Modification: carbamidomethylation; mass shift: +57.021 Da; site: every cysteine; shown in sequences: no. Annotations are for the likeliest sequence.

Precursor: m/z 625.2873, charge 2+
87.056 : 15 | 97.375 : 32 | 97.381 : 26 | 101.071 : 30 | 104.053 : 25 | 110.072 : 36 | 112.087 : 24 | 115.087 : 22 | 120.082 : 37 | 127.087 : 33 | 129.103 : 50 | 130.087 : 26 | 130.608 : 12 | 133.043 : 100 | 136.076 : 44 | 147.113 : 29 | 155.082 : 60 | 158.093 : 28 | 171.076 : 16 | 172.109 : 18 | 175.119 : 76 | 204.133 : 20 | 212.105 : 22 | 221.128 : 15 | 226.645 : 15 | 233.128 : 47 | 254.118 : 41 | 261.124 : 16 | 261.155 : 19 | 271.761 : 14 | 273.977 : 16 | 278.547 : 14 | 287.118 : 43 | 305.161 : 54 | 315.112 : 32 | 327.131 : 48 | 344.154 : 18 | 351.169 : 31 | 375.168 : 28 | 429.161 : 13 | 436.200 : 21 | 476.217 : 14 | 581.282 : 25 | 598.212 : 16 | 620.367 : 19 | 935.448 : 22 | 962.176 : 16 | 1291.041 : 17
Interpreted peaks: imm N at 87.056; imm Q at 101.071; a2 at 127.087; y1-18 at 129.103; y1-17 at 130.087; imm C(cam) at 133.043; imm Y at 136.076; y1 at 147.113; b2 at 155.082; y2 at 204.133; y3 at 261.155; a3 at 287.118; b3 at 315.112; NTQ internal at 344.154; PYN internal at 375.168; PYNT internal at 476.217; y9 at 935.448
Sequence: PGCPYNTQAGGK
Match confidence: favoured
Neutral mass: 1248.560 Da

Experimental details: The sample analysed here came from Chlamydomonas reinhardtii. The study characterises the ciliary glycocalyx of Chlamydomonas reinhardtii, whose main component is the mucin-like glycoprotein FMG1B, using cryo-EM, cryo-ET and proteomics, and compares wild type with fmg1b and fmg1a-fmg1b mutants. The runs deposited here are in-source CID LC-MS/MS analyses of isolated cilia from the wild-type strain, used to identify N-glycosites of FMG1B. Isolated cilia lysed in Tris/SDS buffer with sonication, 60 µg protein digested with trypsin and desalted; nano-LC on a 50 cm C18 column, Q Exactive HF, in-source collision-induced dissociation MS/MS for N-glycopeptide identification. Sample conditions: strain: M32; genotype: wild type; material: isolated cilia. The digesting enzyme was trypsin. Acquisition details: instrument Q Exactive HF, fragmentation HCD.